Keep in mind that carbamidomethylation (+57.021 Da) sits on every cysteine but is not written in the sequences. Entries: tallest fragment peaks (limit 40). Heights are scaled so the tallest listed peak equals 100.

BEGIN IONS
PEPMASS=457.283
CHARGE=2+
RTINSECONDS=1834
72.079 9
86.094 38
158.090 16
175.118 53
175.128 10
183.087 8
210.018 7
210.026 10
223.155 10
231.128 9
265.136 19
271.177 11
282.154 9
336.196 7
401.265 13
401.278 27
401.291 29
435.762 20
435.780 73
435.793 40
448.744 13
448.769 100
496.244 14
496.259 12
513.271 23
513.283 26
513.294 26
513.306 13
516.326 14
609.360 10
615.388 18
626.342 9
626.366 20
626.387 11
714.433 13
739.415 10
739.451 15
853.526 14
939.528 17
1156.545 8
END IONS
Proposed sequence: [Carbamyl]-RVVDLIR (85%)
Modified residues: carbamylation on the N-terminus; Molecular formula: C39H72N14O11; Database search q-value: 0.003; Source protein: Large ribosomal subunit protein uL22 (rplV, A0ABM9GR77); Residues: 27-33; Organism: Streptomyces globisporus; Residues whose order the peaks leave open: R1-V2, V3-D4
What each peak is: 448.769 [parent-NH3 2+], 175.118 [y1], 401.291 [y3], 513.283 [b4], 626.366 [b5], 615.388 [y5], 739.451 [b6], 496.259 [b4-NH3], 271.177 [y2-NH3], 282.154 [b2-NH3]

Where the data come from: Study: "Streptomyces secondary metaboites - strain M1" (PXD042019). The specimen is from Streptomyces globisporus. The sample: strain: M1 (rhizosphere isolate); material: mycelium (intracellular proteins); time: 3 days; extract: tryptic/Lys-C peptides of TCA-precipitated protein. Cleaved with trypsin. Spectra from TripleTOF 5600.